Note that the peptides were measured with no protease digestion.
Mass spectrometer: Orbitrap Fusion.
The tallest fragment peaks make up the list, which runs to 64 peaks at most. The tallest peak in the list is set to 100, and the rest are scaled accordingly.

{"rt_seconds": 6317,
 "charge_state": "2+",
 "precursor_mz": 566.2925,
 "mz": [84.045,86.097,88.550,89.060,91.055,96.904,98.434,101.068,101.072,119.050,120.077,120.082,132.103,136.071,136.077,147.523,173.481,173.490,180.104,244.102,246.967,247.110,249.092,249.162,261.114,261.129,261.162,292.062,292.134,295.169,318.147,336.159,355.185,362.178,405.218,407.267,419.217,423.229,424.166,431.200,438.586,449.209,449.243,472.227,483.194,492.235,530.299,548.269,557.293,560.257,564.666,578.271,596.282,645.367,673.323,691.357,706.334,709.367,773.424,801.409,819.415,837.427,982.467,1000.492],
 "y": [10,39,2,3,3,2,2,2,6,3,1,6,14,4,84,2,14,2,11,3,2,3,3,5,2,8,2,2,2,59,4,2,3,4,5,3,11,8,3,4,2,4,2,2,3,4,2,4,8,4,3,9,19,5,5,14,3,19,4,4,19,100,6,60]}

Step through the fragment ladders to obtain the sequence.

Since the precursor at m/z 566.2925 has charge 2+, its neutral mass is 1130.570 Da.

We read the y series from the C-terminus, starting from water plus a proton (19.018):
y1 132.103: +113.085 = L/I
y2 295.169: +163.066 = Y
y3 423.229: +128.060 = Q
What remains between the final y ion and the whole peptide (MH+)? 708.35 = an unread stretch

Reading from the N-terminal end, the b series starts at a proton (1.007):
b2 261.129: +260.122 = tentatively L/I + M(+15.99), or P + Y, order unknown
b3 362.178: +101.049 = T
b4 449.209: +87.031 = S
b5 596.282: +147.073 = F
b6 709.367: +113.085 = L/I
b7 837.427: +128.060 = Q
b8 1000.492: +163.065 = Y
Subtract the last b ion from the whole peptide (MH+, less water): 113.08 = L/I

The steps fix [gap 260.122]TSFLQYL, where a mass stands for residues that they leave open. Each L may be isoleucine.

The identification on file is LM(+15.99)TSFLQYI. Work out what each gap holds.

The gap of 260.122 is LM(+15.99), calculated 260.119.
Peptide mass: 1130.568 Da (calculated).

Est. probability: 99%
Labelled peaks: 132.10 y1+; 295.17 y2+; 423.23 y3+; 261.13 b2+; 362.18 b3+; 449.21 b4+; 596.28 b5+; 709.37 b6+; 837.43 b7+; 1000.49 b8+; 405.22 y3-H2O+; 431.20 b4-H2O+; 578.27 b5-H2O+; 645.37 b6-CH4SO+; 691.36 b6-H2O+; 773.42 b7-CH4SO+; 819.42 b7-H2O+; 557.29 parent-H2O++; 249.09 internal M(+15.99)T; 261.16 internal FL; 292.13 internal QY; 318.15 internal TSF-H2O; 336.16 internal TSF; 449.24 internal TSFL; 483.19 internal M(+15.99)TSF; 84.05 immonium Q-NH3; 86.10 immonium L/I; 101.07 immonium Q; 120.08 immonium F; 136.08 immonium Y